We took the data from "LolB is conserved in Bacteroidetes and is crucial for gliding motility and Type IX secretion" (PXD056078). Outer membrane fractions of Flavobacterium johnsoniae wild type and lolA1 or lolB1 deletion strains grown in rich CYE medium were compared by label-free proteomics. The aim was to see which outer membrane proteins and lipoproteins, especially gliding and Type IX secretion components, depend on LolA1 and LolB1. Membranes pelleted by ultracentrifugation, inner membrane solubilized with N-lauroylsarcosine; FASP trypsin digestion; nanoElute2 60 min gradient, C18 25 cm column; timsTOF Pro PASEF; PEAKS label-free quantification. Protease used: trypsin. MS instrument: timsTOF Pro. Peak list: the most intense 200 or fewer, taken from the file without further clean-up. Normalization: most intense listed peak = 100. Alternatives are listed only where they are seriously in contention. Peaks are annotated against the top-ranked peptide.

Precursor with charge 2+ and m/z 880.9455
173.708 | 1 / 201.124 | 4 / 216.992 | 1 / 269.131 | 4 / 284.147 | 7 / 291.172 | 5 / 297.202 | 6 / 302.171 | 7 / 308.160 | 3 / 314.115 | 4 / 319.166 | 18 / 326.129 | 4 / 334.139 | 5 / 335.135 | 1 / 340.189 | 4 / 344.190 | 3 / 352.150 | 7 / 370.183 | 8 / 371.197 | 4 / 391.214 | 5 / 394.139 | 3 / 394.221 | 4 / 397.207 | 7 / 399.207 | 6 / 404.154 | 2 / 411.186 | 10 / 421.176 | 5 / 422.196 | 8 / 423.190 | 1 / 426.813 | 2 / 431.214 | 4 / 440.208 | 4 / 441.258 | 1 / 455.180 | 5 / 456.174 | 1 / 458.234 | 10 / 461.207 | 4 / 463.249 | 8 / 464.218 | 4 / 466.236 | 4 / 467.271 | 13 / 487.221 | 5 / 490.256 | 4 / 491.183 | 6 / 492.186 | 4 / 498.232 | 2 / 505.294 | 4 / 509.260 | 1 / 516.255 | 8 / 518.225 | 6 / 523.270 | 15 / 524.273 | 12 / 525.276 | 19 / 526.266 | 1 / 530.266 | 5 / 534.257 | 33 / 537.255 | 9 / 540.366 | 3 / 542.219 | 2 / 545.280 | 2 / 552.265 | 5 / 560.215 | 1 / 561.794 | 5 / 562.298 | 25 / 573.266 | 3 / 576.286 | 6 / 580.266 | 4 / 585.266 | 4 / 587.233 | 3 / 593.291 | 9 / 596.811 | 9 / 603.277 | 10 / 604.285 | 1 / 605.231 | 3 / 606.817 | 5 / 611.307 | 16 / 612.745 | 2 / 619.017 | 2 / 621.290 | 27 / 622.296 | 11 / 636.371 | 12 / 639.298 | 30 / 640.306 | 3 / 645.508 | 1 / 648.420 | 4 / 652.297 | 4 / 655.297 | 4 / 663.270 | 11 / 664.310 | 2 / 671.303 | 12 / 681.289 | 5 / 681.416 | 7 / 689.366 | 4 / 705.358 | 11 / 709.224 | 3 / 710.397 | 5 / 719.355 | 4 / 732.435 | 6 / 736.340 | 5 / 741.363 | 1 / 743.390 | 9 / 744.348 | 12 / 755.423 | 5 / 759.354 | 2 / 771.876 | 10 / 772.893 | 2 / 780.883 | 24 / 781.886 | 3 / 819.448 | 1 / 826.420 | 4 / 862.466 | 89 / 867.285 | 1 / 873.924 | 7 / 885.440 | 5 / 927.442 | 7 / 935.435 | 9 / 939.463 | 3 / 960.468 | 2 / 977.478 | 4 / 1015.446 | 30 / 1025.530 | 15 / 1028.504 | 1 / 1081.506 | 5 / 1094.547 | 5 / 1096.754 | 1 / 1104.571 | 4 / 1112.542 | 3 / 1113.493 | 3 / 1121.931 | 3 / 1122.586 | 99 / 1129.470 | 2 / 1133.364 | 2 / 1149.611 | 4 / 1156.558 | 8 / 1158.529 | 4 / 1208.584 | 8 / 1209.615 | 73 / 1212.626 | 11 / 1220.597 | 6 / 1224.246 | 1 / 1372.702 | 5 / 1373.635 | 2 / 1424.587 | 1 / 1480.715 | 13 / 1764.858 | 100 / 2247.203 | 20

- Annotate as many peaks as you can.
  636.371 -> y(6), 862.466 -> y(8), 1025.530 -> y(9), 1122.586 -> y(10), 561.794 -> y(10)++, 1209.615 -> y(11), 780.883 -> y(14)++, 201.124 -> b(2), 302.171 -> b(3), 552.265 -> b(5), 639.298 -> b(6), 1104.571 -> y(10)-H2O, 771.876 -> y(14)-H2O++, 534.257 -> b(5)-H2O, 621.290 -> b(6)-H2O, 524.273 -> a(5), 611.307 -> a(6), 334.139 -> TSY-H2O internal, 340.189 -> PEI internal, 352.150 -> TSY internal, 397.207 -> PEIG internal, 487.221 -> PYPE internal, 622.296 -> b(6)-H2O iso1, 640.306 -> b(6) iso1

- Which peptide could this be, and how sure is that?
  SLTSYSPYPEIGFTAK
Posterior probability: 99%

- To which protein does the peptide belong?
  Putative porin (SAMN05444388_11364, A0A1M5UA42), residues 104 to 119.

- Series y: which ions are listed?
  y6, y8, y9, y10, y11 and y14.

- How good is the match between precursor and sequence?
  Taking 880.9407 as the calculated m/z, the error equals +5.4 ppm.